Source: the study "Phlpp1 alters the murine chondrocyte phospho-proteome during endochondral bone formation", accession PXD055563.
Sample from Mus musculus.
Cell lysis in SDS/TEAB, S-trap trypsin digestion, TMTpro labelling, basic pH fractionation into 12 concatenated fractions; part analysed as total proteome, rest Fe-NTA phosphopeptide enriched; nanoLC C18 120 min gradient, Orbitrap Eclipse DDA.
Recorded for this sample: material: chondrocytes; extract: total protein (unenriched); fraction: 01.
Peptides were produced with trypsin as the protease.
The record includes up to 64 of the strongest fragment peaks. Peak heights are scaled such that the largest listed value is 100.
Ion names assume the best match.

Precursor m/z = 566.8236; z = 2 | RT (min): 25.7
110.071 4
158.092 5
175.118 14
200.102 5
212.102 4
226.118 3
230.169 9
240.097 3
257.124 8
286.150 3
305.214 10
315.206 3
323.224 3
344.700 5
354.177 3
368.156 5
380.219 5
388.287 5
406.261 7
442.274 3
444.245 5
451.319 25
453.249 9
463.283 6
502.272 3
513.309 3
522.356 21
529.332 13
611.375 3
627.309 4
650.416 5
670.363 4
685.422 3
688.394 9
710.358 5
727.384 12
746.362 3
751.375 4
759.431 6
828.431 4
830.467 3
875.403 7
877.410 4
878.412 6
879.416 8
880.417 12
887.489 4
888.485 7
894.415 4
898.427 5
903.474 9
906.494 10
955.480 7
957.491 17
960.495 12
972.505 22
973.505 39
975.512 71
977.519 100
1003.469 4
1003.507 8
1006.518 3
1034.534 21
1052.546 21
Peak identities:
- 175.118: y1+ +R
- 502.272: y6+
- 670.363: y8+ +PA
- 727.384: y9+ +G
- 406.261: b1+ +[TMTpro]-T
- 463.283: b2+ +G
- 688.394: b5+ +PAG
- 759.431: b6+ +A
- 830.467: b7+ +A
- 887.489: b8+ +G
- 158.092: y1-NH3+
- 286.150: y3-NH3+
- 710.358: y9-NH3+
- 305.214: cleaved tag
Candidates, best first:
1. [TMTpro]-TGPAGAAGAR [highly likely, 90%]
Monoisotopic mass: 1131.6321 Da
Bond coverage: 8 of 9
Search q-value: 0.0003
Protein match: Collagen alpha-1(II) chain (Col2a1, P28481)
Precursor neutral mass: 1131.633 Da
Stretches of unproven order: P3-A4